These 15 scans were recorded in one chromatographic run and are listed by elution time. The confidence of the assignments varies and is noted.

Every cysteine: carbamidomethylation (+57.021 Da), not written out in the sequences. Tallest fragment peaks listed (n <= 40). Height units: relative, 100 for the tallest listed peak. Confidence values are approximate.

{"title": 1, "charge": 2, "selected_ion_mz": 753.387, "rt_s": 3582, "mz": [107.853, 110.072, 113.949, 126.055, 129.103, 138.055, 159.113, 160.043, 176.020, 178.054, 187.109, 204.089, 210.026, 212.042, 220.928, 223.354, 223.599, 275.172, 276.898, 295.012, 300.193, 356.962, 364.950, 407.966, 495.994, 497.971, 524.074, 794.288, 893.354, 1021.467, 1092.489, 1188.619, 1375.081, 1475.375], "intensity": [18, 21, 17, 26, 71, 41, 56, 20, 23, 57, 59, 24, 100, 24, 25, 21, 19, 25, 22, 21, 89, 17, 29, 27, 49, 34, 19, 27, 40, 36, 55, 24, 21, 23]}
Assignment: SVLIAKVDCDEQK isolated at M+1 (0.99)
Precursor neutral mass: 1504.759 Da (M+1 peak)
Order taken from the database: S1-V2, D8-E11, Q12-K13
Fragment matches: 300.193 = b(3), 129.103 = y(1)-H2O, 187.109 = b(2), 159.113 = a(2), 1092.489 = y(9), 893.354 = y(7), 1021.467 = y(8), 794.288 = y(6), 275.172 = y(2)

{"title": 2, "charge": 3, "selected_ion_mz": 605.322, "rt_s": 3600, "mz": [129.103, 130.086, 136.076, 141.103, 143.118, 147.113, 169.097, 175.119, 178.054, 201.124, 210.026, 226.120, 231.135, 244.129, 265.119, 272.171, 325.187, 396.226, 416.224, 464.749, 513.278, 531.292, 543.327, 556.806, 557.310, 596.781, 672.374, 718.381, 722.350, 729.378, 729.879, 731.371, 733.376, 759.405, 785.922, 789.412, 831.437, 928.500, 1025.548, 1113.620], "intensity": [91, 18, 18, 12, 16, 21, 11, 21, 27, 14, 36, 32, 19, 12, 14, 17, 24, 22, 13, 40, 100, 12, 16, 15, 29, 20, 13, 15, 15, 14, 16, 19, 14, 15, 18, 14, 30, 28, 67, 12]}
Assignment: not identified
Precursor neutral mass: 1812.944 Da

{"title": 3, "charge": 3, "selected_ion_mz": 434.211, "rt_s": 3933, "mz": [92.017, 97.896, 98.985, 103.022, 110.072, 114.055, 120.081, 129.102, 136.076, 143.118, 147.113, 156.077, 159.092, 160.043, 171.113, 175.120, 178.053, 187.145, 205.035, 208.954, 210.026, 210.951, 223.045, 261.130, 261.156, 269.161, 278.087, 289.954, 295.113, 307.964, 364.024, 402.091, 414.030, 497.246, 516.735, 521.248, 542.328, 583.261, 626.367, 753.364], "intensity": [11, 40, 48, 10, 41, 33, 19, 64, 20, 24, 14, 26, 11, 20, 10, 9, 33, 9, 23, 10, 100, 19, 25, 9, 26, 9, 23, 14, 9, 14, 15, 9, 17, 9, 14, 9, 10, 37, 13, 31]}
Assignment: GGPREPWHDIH (0.75)
Precursor neutral mass: 1299.611 Da
Fragment matches: 110.072 = imm H, 156.077 = y(1), 516.735 = b(9)++, 159.092 = imm W, 497.246 = b(5), 269.161 = y(2), 521.248 = y(4), 261.130 = y(4)++

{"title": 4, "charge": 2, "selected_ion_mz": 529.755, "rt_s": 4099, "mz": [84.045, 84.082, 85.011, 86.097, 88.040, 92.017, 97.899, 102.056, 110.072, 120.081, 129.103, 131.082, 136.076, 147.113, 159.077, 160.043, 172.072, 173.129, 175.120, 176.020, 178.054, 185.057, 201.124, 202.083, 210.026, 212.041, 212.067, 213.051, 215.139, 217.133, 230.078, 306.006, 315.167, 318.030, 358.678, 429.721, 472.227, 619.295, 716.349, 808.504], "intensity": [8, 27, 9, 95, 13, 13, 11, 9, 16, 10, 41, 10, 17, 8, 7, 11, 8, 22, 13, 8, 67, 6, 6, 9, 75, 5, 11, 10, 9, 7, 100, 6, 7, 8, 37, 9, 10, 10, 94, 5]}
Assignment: DNIPFSH[Oxidation]GR (0.70)
Precursor neutral mass: 1057.495 Da
Fragment matches: 230.078 = b(2), 86.097 = imm L/I, 716.349 = y(6), 358.678 = y(6)++, 110.072 = imm H, 88.040 = a(1), 175.120 = y(1), 212.067 = b(2)-H2O, 619.295 = y(5), 472.227 = y(4), 120.081 = imm F, 213.051 = b(2)-NH3, 202.083 = a(2), 315.167 = a(3)

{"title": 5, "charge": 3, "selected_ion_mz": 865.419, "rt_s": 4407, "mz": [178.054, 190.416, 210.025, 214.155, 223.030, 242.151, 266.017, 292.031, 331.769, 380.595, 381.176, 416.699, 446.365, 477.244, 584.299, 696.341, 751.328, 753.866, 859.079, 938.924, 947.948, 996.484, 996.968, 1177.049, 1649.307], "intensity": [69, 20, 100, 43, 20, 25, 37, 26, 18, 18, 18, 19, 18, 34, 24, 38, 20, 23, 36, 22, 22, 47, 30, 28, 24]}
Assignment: QLSSSVVQEEN[Deamidated]GNASDQITKGASSR isolated at M+1 (0.55)
Precursor neutral mass: 2593.235 Da (M+1 peak)
Fragment matches: 996.484 = y(19)++, 214.155 = a(2), 696.341 = y(14)++, 859.079 = p-H2O+++, 477.244 = y(5), 242.151 = b(2), 584.299 = b(6)-H2O, 753.866 = y(15)++

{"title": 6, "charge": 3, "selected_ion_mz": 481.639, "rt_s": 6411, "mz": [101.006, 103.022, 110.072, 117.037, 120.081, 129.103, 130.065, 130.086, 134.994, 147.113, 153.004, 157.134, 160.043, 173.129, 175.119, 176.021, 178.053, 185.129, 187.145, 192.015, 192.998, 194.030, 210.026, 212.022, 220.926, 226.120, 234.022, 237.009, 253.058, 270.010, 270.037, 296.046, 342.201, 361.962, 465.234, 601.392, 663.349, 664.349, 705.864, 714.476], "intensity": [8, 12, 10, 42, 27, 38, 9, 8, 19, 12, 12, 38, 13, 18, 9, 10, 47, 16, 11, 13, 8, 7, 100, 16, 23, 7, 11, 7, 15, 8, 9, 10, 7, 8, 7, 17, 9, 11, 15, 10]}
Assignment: AINKTVTIVELIK isolated at M+1 (0.85)
Precursor neutral mass: 1441.895 Da (M+1 peak)
Order taken from the database: A1-I2, N3-T7, V9-E10
Fragment matches: 129.103 = y(1)-H2O, 157.134 = a(2), 601.392 = y(5), 185.129 = b(2), 147.113 = y(1), 187.145 = y(3)++, 714.476 = y(6), 130.086 = y(1)-NH3

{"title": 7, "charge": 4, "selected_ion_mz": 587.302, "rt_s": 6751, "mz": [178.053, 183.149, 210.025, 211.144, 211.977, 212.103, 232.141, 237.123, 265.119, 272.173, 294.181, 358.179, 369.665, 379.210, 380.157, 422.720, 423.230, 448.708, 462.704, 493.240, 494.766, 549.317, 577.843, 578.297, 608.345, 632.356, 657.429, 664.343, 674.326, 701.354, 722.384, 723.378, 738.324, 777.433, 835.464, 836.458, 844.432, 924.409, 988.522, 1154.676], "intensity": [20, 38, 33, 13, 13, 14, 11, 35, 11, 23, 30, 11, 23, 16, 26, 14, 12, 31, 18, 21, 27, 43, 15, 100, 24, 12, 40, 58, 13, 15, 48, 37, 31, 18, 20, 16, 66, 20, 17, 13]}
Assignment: QGCKVSLYQDAHIPDNFVPR isolated at M+2 (0.35)
Precursor neutral mass: 2345.179 Da (M+2 peak)
Fragment matches: 844.432 = y(7), 272.173 = y(2), 422.720 = y(7)++, 632.356 = y(5)

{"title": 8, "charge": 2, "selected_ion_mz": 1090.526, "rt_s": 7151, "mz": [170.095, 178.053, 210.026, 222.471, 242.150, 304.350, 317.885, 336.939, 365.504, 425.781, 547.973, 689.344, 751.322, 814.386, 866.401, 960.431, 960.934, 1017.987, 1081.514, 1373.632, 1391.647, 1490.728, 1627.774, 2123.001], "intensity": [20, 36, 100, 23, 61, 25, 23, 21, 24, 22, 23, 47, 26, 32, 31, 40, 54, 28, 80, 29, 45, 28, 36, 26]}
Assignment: LQYFHVEEDRNWNMGIK isolated at M+1 (0.90)
Precursor neutral mass: 2179.037 Da (M+1 peak)
Order taken from the database: L1-Q2, Y3-F4, E7-N13, M14-G15, I16-K17
Fragment matches: 1081.514 = p-NH3++, 242.150 = b(2), 960.934 = y(15)-NH3++, 689.344 = b(5), 1391.647 = y(11), 960.431 = b(15)++, 1627.774 = y(13), 814.386 = y(13)++, 866.401 = b(13)++, 1373.632 = y(11)-H2O, 1490.728 = y(12)

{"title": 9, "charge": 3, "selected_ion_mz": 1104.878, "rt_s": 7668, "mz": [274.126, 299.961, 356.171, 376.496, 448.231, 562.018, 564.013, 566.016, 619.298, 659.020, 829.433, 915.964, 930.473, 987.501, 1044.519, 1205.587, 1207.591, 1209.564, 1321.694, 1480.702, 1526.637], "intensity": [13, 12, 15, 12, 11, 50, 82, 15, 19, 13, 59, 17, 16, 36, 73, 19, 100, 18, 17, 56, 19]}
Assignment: QVEKEFRESAPSLDTICLYGGTPIGQQMR isolated at M+2 (0.85)
Precursor neutral mass: 3311.612 Da (M+2 peak)
Order taken from the database: Q1-I16, C17-L18, P23-I24, G25-R29
Fragment matches: 1207.591 = y(11), 1044.519 = y(10), 829.433 = y(7), 1480.702 = y(13), 987.501 = y(9), 619.298 = y(5), 915.964 = b(16)++, 930.473 = y(8)

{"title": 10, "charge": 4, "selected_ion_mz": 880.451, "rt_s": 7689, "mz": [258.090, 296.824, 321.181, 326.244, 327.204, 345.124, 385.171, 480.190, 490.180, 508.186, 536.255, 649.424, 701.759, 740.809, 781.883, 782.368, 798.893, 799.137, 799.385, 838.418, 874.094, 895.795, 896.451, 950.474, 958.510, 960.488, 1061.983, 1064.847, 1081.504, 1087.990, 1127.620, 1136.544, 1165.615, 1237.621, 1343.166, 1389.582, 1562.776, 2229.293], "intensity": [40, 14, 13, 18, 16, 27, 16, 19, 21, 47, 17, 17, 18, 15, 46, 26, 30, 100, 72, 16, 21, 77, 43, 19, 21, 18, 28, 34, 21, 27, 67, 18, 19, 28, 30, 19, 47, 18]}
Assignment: LLVPCSYPN[Deamidated]GSPSLLDKLPVETSKENEDLSSK isolated at M+1 (0.30); or LLVPCSYPNGSPSLLDKLPVETSKENEDLSSK isolated at M+2 (0.25)
Precursor neutral mass: 3517.775 Da (M+1 peak)
Fragment matches, taking the likeliest candidate: 799.137 = y(29)++++ 13C, 895.795 = y(25)+++, 799.385 = y(29)++++ 13C2, 508.186 = int. PCSY, 1562.776 = y(14), 781.883 = y(14)++, 1064.847 = y(29)+++, 798.893 = y(29)++++, 1343.166 = y(25)++, 345.124 = int. PCS, 1136.544 = y(10), 326.244 = b(3), 838.418 = y(15)++, 321.181 = y(3)

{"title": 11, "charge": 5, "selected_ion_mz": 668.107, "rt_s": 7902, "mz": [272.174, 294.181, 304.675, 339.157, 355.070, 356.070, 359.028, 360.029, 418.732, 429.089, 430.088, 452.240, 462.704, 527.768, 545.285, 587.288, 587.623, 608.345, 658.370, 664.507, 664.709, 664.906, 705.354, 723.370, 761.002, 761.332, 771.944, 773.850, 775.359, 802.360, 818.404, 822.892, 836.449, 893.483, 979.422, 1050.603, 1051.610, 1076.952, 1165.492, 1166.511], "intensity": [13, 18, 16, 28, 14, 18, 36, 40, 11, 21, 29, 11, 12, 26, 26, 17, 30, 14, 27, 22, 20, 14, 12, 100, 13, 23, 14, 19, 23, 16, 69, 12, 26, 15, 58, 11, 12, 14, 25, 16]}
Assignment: KDGLMATHDEETENFFRGSDVHCILCPR isolated at M+2 (0.55)
Precursor neutral mass: 3335.499 Da (M+2 peak)
Fragment matches: 818.404 = y(6), 658.370 = y(5), 527.768 = y(8)++, 545.285 = b(5), 761.332 = b(20)+++ 13C, 272.174 = y(2), 761.002 = b(20)+++

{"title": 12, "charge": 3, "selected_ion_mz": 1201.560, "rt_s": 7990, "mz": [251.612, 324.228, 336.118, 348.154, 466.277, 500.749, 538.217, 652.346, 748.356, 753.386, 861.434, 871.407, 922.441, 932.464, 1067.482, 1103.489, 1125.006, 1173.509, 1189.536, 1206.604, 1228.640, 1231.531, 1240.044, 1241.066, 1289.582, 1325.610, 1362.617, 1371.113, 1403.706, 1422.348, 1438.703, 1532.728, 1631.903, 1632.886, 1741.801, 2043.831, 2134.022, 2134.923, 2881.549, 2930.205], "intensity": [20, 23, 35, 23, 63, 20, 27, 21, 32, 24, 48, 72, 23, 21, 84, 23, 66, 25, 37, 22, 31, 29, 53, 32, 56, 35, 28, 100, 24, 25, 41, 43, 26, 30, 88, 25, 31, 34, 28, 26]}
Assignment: TTYGDPLIYVTEN[Deamidated]GFSTPGDEDFEKATADYKR isolated at M+1 (0.90)
Precursor neutral mass: 3601.658 Da (M+1 peak)
Order taken from the database: T1-D5, P6-L7, G14-T17, P18-D22, F23-A26, A28-D29, Y30-R32
Fragment matches: 1371.113 = y(24)++, 1741.801 = y(15), 1067.482 = y(19)++, 871.407 = y(15)++, 1125.006 = y(20)++, 466.277 = y(3), 1289.582 = y(23)++, 1240.044 = y(22)++, 861.434 = b(8), 1532.728 = y(27)++, 1189.536 = y(21)++, 336.118 = int. YGD, 748.356 = b(7), 1228.640 = y(10), 1231.531 = y(22)-NH3++, 1362.617 = y(24)-NH3++, 538.217 = b(5), 753.386 = y(6), 348.154 = b(3)-H2O, 324.228 = int. PLI, 1206.604 = b(11)-H2O, 652.346 = y(5)

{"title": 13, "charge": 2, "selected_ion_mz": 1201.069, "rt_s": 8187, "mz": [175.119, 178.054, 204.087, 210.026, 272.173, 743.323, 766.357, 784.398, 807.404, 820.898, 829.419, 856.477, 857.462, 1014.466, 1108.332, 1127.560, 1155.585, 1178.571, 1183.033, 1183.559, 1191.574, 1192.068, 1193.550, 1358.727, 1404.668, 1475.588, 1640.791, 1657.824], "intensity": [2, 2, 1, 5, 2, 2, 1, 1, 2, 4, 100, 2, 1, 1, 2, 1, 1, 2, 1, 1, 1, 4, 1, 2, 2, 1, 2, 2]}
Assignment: AQGLEEDPRNYLTFFCLGNR isolated at M+1 (0.85); or AQ[Deamidated]GLEEDPRNYLTFFCLGNR (0.05)
Precursor neutral mass: 2400.123 Da (M+1 peak)
Order taken from the database: A1-D7, P8-R9, N10-Y11, T13-F14, F15-N19
Fragment matches, taking the likeliest candidate: 829.419 = y(13)++, 1192.068 = p-NH3++, 820.898 = y(13)-NH3++, 175.119 = y(1), 1404.668 = y(11), 743.323 = b(7), 1657.824 = y(13), 1640.791 = y(13)-NH3, 1191.574 = p-H2O++, 1014.466 = y(8), 766.357 = y(6), 1127.560 = y(9)

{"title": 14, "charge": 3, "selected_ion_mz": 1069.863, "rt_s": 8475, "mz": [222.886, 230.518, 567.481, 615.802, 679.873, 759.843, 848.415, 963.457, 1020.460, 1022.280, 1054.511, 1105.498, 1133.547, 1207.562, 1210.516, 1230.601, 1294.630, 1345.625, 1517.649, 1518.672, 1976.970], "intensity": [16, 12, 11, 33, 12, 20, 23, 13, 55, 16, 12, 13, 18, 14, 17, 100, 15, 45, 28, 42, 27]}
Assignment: LTFEEGVQMLKEAGVEVDPLGDLNTESER isolated at M+2 (0.60)
Precursor neutral mass: 3206.567 Da (M+2 peak)
Fragment matches: 1230.601 = y(11), 1020.460 = y(9), 1345.625 = y(12), 615.802 = y(11)++, 848.415 = y(7), 1133.547 = y(10)

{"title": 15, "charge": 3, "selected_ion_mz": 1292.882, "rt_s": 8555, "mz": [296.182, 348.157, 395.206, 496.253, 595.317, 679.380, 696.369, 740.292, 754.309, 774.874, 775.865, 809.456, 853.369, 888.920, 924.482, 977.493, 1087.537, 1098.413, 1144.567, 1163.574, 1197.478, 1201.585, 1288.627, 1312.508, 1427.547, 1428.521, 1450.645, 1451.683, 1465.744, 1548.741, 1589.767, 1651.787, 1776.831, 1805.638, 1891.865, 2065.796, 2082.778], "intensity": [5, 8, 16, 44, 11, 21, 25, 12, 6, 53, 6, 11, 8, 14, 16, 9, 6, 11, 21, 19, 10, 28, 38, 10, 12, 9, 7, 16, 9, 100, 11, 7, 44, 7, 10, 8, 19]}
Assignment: PYYTNDDNDVDDFTEYDPM[Oxidation]PYSGGYDITVTYGR isolated at M+2 (0.70); or PYYTNDDNDVDDFTEYDP[Oxidation]MPYSGGYDITVTYGR isolated at M+2 (0.10); or P[Oxidation]YYTNDDNDVDDFTEYDPMPYSGGYDITVTYGR isolated at M+2 (0.05)
Precursor neutral mass: 3875.624 Da (M+2 peak)
Fragment matches, taking the likeliest candidate: 1548.741 = y(14), 774.874 = y(14)++, 496.253 = y(4), 1288.627 = y(12), 1201.585 = y(11), 696.369 = y(6), 1144.567 = y(10), 2082.778 = b(17), 924.482 = y(8), 1451.683 = y(13), 395.206 = y(3), 1427.547 = b(12), 595.317 = y(5), 809.456 = y(7), 1098.413 = b(9), 1312.508 = b(11), 1197.478 = b(10), 348.157 = int. PYS, 1087.537 = y(9), 754.309 = b(6)

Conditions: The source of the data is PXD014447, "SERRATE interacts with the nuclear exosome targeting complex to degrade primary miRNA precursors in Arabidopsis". Biological source: Arabidopsis thaliana. Co-immunoprecipitation with tagged NEXT complex subunits (ZCCHC8A, ZCCHC8B, RBM7) and SERRATE from Arabidopsis flowers was used to identify interaction partners, compared with control IPs in wild-type Col-0. The study tests whether SERRATE recruits the nuclear exosome targeting complex to degrade primary miRNA precursors. Digestion of the proteins employed trypsin. The instrument used was Q Exactive.